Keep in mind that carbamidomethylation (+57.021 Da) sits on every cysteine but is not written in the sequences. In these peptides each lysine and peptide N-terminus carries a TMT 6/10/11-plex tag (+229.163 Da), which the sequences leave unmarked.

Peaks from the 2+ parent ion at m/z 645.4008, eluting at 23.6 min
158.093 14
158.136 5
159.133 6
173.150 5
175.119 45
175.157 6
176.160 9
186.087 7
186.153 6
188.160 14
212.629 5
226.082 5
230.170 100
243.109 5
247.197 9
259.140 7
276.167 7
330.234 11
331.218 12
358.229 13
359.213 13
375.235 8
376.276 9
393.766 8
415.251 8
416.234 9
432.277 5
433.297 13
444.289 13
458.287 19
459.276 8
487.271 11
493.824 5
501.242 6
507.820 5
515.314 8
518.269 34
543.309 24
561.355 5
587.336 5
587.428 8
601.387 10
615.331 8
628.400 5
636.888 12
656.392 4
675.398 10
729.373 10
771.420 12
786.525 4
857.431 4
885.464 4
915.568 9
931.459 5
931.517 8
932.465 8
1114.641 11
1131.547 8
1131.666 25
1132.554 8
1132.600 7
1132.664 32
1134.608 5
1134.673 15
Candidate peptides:
1. KAQEVTR: confident, 98%
Elemental formula: C50[13C]8H102N14[15N]2O16
Calculated mass: 1288.7869 Da
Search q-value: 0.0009
Source protein: Thyroid hormone-inducible hepatic protein (Thrsp, Q62264)
Organism: Mus musculus
Interpreted peaks: tag ion 230.170, y1 175.119, b4 2+ 458.287, y1-NH3 158.093, prec-NH3 2+ 636.888, b4 915.568, y3 375.235, b1 587.428, y2-NH3 259.140, y2 276.167, b5 2+ 507.820, b3 786.525
Apparently also in the isolation window: QGQIDNQTR (2+, m/z 644.84): b2 415.251, y4 518.269, b3 543.309, b4 656.392, b5 771.420, b6 885.464, y8 931.459

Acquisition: The sample was taken from Mus musculus. Sample conditions: material: liver. The digestion used trypsin. MS/MS acquired on Q Exactive HF.